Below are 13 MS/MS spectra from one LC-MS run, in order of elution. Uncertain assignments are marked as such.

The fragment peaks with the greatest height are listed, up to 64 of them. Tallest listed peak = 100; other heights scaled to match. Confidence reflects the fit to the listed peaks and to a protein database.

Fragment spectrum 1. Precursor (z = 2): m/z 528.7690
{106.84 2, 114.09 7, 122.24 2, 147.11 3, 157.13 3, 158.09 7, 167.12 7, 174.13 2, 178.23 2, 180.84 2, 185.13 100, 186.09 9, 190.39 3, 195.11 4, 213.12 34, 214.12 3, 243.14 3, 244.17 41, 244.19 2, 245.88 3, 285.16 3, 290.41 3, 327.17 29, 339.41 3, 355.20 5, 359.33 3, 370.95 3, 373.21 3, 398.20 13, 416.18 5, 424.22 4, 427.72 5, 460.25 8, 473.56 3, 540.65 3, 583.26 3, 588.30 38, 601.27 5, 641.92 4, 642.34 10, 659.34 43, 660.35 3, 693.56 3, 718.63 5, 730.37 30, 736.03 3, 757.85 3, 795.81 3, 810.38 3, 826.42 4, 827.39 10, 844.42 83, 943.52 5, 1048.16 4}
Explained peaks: y1 at 147.11, y2 at 244.17, y3 at 373.21, y6 at 588.30, y7 at 659.34, y8 at 730.37, y9 at 844.42, b2 at 213.12, b3 at 327.17, b4 at 398.20, y3-H2O at 355.20, y9-NH3 at 827.39, b2-H2O at 195.11, a2 at 185.13, internal NA-CO at 158.09, internal NA at 186.09, internal VN at 214.12
Peptide call: (ac)-AVNAAGASEPK
Conf.: near certain
Error: -1.2 ppm; Backbone bonds with an ion: 7 of 10; Protein match: Myosin-binding protein C, slow-type (MYBPC1, Q00872); Observed mass: 1055.523 Da

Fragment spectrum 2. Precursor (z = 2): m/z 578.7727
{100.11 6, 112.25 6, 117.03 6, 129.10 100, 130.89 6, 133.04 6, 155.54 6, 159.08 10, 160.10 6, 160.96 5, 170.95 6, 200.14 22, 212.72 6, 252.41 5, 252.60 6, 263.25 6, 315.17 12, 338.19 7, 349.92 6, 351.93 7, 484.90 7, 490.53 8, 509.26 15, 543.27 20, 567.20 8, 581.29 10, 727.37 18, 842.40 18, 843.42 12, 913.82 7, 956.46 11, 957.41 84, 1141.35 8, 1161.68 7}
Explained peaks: y2 at 338.19, y4 at 509.26, y6 at 727.37, y7 at 842.40, y8 at 957.41, y9++ at 543.27, b2 at 200.14, b3 at 315.17
Peptide call: AKDN(deam)FAGNYR
Conf.: near certain
Error: -0.0 ppm; Backbone bonds with an ion: 6 of 9; Protein match: Myosin-binding protein C, slow-type (MYBPC1, Q00872); Observed mass: 1155.531 Da

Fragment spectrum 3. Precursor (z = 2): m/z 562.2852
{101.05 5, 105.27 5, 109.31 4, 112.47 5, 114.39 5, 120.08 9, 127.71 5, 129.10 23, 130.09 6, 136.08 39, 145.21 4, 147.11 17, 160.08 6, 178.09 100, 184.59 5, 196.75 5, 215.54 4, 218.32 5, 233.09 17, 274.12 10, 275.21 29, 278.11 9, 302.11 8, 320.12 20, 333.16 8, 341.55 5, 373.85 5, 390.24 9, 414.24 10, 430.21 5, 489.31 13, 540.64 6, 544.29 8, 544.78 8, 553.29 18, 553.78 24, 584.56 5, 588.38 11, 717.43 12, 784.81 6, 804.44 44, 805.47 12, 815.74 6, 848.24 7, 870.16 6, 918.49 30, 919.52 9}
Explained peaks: y1 at 147.11, y2 at 275.21, y7 at 804.44, y8 at 918.49, b2 at 320.12, y1-H2O at 129.10, y1-NH3 at 130.09, b2-H2O at 302.11, a1 at 178.09, precursor-NH3++ at 553.78, imm. Y at 136.08
Peptide call: (ac)-YNSEVVDKK
Conf.: near certain
Error: +0.1 ppm; Backbone bonds with an ion: 4 of 8; Protein match: Nardilysin (NRDC, O43847); Observed mass: 1122.556 Da

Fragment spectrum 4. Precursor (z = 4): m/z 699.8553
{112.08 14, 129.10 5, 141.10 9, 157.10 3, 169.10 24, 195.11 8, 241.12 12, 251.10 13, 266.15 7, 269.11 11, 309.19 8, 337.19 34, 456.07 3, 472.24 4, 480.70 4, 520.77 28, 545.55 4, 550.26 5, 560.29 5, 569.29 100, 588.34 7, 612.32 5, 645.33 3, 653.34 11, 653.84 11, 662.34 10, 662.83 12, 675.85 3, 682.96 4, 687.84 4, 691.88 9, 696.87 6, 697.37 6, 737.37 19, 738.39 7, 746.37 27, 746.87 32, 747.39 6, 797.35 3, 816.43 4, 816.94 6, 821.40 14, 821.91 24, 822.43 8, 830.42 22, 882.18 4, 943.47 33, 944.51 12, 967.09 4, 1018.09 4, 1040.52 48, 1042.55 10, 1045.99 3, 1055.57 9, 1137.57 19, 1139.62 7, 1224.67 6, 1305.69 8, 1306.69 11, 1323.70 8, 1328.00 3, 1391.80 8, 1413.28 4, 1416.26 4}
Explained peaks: y5 at 588.34, y8 at 943.47, y8++ at 472.24, y9 at 1040.52, y9++ at 520.77, y10 at 1137.57, y10++ at 569.29, y12++ at 653.34, b2 at 269.11, b13++ at 746.37, b15++ at 830.42, y1-H2O at 129.10, y10-H2O++ at 560.29, b2-H2O at 251.10, b15-H2O++ at 821.40, b15-NH3++ at 821.91, a1 at 112.08, a2 at 241.12, internal PA-CO at 141.10, internal PA at 169.10, internal PP at 195.11, internal PAP at 266.15, internal PAPA at 337.19, y12++ iso1 at 653.84, b13++ iso1 at 746.87
Peptide call: (ac)-PEPTKKEENEVPAPAPPPEEPSKEK
Conf.: very likely
Error: +2.0 ppm; Backbone bonds with an ion: 6 of 24; Protein match: Myosin-binding protein C, slow-type (MYBPC1, Q00872); Observed mass: 2795.392 Da

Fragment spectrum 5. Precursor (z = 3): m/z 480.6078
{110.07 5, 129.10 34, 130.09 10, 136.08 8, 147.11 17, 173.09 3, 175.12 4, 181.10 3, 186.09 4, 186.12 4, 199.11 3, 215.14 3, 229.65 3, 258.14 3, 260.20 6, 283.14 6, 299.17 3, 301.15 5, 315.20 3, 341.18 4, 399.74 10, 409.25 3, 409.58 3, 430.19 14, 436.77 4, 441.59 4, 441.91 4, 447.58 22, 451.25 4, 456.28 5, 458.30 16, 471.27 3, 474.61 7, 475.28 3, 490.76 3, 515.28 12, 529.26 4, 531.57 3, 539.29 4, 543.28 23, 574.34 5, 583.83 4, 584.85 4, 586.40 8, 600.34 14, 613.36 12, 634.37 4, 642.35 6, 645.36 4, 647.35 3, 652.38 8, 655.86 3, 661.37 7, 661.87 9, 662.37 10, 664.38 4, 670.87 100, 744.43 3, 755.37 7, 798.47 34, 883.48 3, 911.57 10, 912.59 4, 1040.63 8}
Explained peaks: y1 at 147.11, y2 at 260.20, y4 at 458.30, y4++ at 229.65, y5 at 586.40, y7 at 798.47, y7++ at 399.74, y8 at 911.57, y8++ at 456.28, y10++ at 584.85, y11++ at 613.36, y11+++ at 409.25, y12++ at 670.87, y12+++ at 447.58, b5 at 529.26, b6 at 642.35, b12++ at 647.35, y1-H2O at 129.10, y1-NH3 at 130.09, y12-H2O++ at 661.87, y12-NH3++ at 662.37, precursor-H2O+++ at 474.61, internal PT-H2O at 181.10, internal GK at 186.12, internal PT at 199.11, internal TI at 215.14, internal KE at 258.14, internal N(deam)GK at 301.15, internal PDK at 341.18, internal N(deam)GKE at 430.19, y11+++ iso1 at 409.58
Peptide call: VN(deam)GKELPDKPTIK
Conf.: near certain
Error: -1.1 ppm; Backbone bonds with an ion: 9 of 12; Protein match: Myosin-binding protein C, fast-type (MYBPC2, Q14324); Observed mass: 1438.802 Da

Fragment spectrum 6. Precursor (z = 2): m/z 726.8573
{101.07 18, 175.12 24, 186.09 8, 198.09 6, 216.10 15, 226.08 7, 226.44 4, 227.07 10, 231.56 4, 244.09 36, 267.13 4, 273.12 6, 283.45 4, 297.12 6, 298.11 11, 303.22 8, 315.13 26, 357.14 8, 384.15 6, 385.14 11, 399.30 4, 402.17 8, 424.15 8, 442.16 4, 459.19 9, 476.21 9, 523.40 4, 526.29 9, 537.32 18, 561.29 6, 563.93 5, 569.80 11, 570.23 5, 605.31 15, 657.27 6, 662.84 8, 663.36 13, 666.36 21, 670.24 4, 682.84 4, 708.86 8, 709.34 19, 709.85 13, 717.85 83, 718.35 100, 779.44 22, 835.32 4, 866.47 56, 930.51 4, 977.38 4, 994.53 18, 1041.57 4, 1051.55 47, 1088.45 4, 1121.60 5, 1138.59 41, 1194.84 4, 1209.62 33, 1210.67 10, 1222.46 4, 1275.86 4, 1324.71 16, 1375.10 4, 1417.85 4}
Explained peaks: y1 at 175.12, y2 at 303.22, y4 at 537.32, y5 at 666.36, y6 at 779.44, y7 at 866.47, y8 at 994.53, y9 at 1051.55, y9++ at 526.29, y10 at 1138.59, y10++ at 569.80, y11 at 1209.62, y11++ at 605.31, y12++ at 662.84, b2 at 244.09, b3 at 315.13, b4 at 402.17, b5 at 459.19, y10-NH3++ at 561.29, b2-H2O at 226.08, b2-NH3 at 227.07, b3-H2O at 297.12, b3-NH3 at 298.11, b4-H2O at 384.15, b4-NH3 at 385.14, b5-NH3 at 442.16, b6-NH3 at 570.23, a1 at 101.07, a2 at 216.10, precursor-H2O++ at 717.85, precursor-NH3++ at 718.35, internal GQ at 186.09, internal SGQ at 273.12
Peptide call: QDASGQSLESFKR
Conf.: near certain
Error: -0.3 ppm; Backbone bonds with an ion: 11 of 12; Protein match: Myosin-binding protein C, fast-type (MYBPC2, Q14324); Observed mass: 1451.700 Da

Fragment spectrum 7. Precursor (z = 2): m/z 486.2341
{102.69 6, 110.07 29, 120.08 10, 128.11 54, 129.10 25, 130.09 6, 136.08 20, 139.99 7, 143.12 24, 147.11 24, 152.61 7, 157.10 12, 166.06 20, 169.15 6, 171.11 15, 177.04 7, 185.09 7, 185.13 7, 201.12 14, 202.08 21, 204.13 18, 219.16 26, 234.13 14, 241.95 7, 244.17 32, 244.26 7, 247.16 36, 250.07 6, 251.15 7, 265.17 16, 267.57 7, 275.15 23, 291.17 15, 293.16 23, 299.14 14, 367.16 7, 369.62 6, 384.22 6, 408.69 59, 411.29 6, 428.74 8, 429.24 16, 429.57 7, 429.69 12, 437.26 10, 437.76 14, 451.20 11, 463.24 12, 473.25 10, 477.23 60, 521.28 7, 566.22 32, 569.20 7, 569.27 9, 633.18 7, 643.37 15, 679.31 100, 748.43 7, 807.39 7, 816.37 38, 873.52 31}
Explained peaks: y1 at 147.11, y2 at 204.13, y3 at 291.17, y4 at 451.20, y5 at 566.22, y6 at 679.31, y7 at 816.37, y7++ at 408.69, b2 at 293.16, y1-H2O at 129.10, y1-NH3 at 130.09, b2-H2O at 275.15, a1 at 128.11, a2 at 265.17, precursor-H2O++ at 477.23, internal HL at 251.15, imm. H at 110.07
Peptide call: (ac)-IHLDC(cam)SGK
Conf.: near certain
Error: -0.6 ppm; Backbone bonds with an ion: 7 of 7; Protein match: Myosin-binding protein C, fast-type (MYBPC2, Q14324); Observed mass: 970.454 Da

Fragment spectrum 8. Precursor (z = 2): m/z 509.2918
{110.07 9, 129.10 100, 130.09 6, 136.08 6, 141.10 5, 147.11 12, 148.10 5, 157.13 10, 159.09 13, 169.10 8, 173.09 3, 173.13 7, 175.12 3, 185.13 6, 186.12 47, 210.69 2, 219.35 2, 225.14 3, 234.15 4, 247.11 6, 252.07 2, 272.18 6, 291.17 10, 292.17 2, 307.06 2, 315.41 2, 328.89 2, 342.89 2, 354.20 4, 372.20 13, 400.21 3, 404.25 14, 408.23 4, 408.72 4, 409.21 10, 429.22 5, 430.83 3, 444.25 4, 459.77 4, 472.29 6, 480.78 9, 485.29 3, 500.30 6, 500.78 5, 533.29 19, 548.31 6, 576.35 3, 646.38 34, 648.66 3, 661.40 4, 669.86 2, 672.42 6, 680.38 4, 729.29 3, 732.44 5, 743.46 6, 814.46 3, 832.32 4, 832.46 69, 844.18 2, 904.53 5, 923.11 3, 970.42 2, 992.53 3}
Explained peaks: y1 at 147.11, y2 at 234.15, y3 at 291.17, y4 at 404.25, y5 at 533.29, y6 at 646.38, y7 at 832.46, y8++ at 480.78, b2 at 186.12, b3 at 372.20, b4 at 485.29, y1-H2O at 129.10, y1-NH3 at 130.09, b2-NH3 at 169.10, precursor-NH3++ at 500.78, imm. W at 159.09
Peptide call: GKWLELGSK
Conf.: near certain
Error: +3.5 ppm; Backbone bonds with an ion: 8 of 8; Protein match: Myosin-binding protein C, fast-type (MYBPC2, Q14324); Observed mass: 1016.569 Da

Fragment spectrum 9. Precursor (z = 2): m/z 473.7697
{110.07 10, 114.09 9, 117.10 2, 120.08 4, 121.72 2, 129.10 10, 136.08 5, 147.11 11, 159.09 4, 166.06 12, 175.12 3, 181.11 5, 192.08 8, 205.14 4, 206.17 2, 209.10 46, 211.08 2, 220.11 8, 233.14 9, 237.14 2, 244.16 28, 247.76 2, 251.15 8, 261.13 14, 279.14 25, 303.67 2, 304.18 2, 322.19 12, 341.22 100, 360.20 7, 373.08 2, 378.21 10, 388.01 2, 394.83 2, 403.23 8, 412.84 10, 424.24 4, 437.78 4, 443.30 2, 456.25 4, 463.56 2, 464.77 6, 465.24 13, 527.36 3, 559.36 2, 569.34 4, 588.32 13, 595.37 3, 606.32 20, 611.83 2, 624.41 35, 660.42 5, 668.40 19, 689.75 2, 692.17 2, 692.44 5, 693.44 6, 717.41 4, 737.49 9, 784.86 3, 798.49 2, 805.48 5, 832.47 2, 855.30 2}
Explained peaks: y1 at 147.11, y2 at 244.16, y3 at 341.22, y4 at 456.25, y5 at 569.34, y6 at 668.40, y7++ at 403.23, b2 at 279.14, b3 at 378.21, b5 at 606.32, b5++ at 303.67, y1-H2O at 129.10, b2-H2O at 261.13, b3-H2O at 360.20, b5-H2O at 588.32, a1 at 114.09, a2 at 251.15, precursor-H2O++ at 464.77, internal HV at 237.14, internal HVID at 465.24, imm. H at 110.07
Peptide call: (ac)-VHVIDPPK
Conf.: near certain
Error: -3.7 ppm; Backbone bonds with an ion: 7 of 7; Protein match: Myosin-binding protein C, slow-type (MYBPC1, Q00872); Observed mass: 945.525 Da

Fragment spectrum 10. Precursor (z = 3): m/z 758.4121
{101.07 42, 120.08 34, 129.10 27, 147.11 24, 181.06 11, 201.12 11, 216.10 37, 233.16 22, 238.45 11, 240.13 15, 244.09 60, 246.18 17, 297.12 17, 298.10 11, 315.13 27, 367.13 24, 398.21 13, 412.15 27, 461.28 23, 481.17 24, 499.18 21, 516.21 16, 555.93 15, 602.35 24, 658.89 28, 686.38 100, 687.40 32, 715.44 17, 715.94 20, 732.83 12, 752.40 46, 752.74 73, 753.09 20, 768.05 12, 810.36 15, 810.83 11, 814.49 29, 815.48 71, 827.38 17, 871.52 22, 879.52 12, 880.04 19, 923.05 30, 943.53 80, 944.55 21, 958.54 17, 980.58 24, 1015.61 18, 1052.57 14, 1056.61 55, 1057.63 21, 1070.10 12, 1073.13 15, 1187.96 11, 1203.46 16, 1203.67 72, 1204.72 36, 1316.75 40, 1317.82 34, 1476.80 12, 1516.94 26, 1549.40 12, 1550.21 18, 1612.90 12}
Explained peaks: y1 at 147.11, y2 at 246.18, y5 at 461.28, y7 at 686.38, y8 at 814.49, y9 at 943.53, y10 at 1056.61, y11 at 1203.67, y11++ at 602.35, y12 at 1316.75, y12++ at 658.89, y13++ at 715.44, y15++ at 815.48, y16++ at 879.52, b2 at 244.09, b3 at 315.13, b5 at 516.21, y1-H2O at 129.10, b3-H2O at 297.12, b3-NH3 at 298.10, b4-NH3 at 412.15, b5-NH3 at 499.18, a1 at 101.07, a2 at 216.10, precursor-H2O+++ at 752.40, precursor-NH3+++ at 752.74, internal LS at 201.12, imm. F at 120.08, y13++ iso1 at 715.94
Peptide call: QN(deam)ANSQLSILFIEKPQGGTVK
Conf.: likely
Other candidates: Q(deam)NANSQLSILFIEKPQGGTVK (long shot)
Same sequence; the site is what is uncertain.
Protein match: Myosin-binding protein C, slow-type (MYBPC1, Q00872); Observed mass: 2272.214 Da

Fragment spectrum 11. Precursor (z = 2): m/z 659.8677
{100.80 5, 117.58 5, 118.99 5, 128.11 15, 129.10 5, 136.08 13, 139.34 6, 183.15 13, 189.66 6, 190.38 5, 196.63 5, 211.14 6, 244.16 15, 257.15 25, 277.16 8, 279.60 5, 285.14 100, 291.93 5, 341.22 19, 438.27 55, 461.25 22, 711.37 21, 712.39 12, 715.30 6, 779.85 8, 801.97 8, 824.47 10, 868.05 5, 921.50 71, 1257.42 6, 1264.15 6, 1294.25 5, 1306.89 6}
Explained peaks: y2 at 244.16, y3 at 341.22, y4 at 438.27, y7 at 711.37, y9 at 921.50, y9++ at 461.25, b2 at 285.14, y1-H2O at 129.10, a1 at 128.11, a2 at 257.15, internal IP-CO at 183.15, internal IP at 211.14
Peptide call: (ac)-LEIPISGEPPPK
Conf.: near certain
Error: +2.1 ppm; Backbone bonds with an ion: 6 of 11; Protein match: Myosin-binding protein C, slow-type (MYBPC1, Q00872); Observed mass: 1317.721 Da

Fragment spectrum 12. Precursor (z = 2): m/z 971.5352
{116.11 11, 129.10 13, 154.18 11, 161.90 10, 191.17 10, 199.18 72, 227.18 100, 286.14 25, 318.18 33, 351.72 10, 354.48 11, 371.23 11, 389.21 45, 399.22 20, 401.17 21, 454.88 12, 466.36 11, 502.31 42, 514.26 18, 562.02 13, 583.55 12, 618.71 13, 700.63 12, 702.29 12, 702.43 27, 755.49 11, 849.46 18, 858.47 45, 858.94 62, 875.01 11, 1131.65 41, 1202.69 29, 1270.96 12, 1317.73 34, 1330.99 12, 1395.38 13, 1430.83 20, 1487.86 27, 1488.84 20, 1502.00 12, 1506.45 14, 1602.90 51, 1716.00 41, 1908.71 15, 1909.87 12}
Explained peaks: y3 at 318.18, y4 at 389.21, y5 at 502.31, y7 at 702.43, y17++ at 858.47, b2 at 227.18, y1-H2O at 129.10, a2 at 199.18, internal LDG at 286.14, internal ILDG at 399.22, internal DGLD at 401.17
Peptide call: IILDGLDADNTVTVIAGNK
Conf.: very likely
Error: +7.2 ppm; Backbone bonds with an ion: 5 of 18; Protein match: Myosin-binding protein C, slow-type (MYBPC1, Q00872); Observed mass: 1941.056 Da

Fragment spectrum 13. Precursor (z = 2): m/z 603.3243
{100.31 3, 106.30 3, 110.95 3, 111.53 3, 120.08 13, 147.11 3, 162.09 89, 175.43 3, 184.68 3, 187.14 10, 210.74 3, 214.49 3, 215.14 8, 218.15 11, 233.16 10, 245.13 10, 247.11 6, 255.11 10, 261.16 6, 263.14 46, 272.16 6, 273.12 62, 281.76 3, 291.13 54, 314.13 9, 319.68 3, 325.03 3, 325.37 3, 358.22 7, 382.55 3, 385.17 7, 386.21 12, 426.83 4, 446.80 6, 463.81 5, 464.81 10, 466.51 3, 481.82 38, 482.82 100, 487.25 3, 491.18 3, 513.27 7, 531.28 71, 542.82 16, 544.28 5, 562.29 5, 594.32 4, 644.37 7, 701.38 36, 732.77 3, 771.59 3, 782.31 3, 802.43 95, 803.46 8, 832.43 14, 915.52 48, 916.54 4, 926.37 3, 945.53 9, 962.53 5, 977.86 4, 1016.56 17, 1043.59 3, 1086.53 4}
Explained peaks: y1 at 147.11, y2 at 218.15, y5 at 531.28, y7 at 701.38, y8 at 802.43, y9 at 915.52, y10 at 1016.56, b2 at 291.13, b5 at 562.29, y5-H2O at 513.27, b2-H2O at 273.12, b3-H2O at 386.21, b4-H2O at 487.25, a1 at 162.09, a2 at 263.14, precursor-H2O++ at 594.32, internal TI-CO at 187.14, internal TI at 215.14, internal ITG at 272.16, internal PTD at 314.13, internal PTDA at 385.17, imm. F at 120.08
Peptide call: (ac)-FTITGLPTDAK
Conf.: near certain
Error: +0.1 ppm; Backbone bonds with an ion: 8 of 10; Protein match: Myosin-binding protein C, slow-type (MYBPC1, Q00872); Observed mass: 1204.634 Da

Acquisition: The sample is from Homo sapiens. The protease here was trypsin. Fragmentation mode: HCD.